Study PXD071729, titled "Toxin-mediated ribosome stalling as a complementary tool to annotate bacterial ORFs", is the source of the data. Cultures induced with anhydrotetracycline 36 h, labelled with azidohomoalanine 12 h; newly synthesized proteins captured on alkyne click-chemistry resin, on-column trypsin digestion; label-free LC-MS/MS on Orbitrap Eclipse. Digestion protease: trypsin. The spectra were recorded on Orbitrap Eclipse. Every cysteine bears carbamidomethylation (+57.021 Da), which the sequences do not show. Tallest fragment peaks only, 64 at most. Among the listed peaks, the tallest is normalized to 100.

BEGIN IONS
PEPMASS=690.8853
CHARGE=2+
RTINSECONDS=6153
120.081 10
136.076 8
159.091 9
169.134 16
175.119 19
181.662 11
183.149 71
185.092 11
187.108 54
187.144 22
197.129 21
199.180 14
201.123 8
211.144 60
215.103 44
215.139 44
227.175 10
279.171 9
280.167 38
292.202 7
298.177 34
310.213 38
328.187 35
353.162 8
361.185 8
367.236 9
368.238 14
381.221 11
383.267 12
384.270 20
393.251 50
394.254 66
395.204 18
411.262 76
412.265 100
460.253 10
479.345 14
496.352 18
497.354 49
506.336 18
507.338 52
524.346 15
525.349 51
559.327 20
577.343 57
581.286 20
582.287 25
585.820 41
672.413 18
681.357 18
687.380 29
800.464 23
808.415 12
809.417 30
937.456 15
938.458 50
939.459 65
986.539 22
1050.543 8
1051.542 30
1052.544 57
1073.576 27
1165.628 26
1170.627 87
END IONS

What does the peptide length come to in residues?
12 residues long.

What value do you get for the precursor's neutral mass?
1379.756 Da [(m/z − 1.00728) × 2].

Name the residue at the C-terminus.
Arginine, symbol R.

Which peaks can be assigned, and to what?
175.119 is y1 | 361.185 is y3 | 460.253 is y4 | 559.327 is y5 | 687.380 is y6 | 800.464 is y7 | 986.539 is y8 | 1073.576 is y9 | 1170.627 is y10 | 585.820 is y10^2 | 211.144 is b2 | 183.149 is a2 | 280.167 is internal-IPS-18 | 298.177 is internal-IPS | 159.091 is immonium W

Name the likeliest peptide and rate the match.
- PIPSWLQVVGER [almost certain]

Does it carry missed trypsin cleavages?
No site was missed.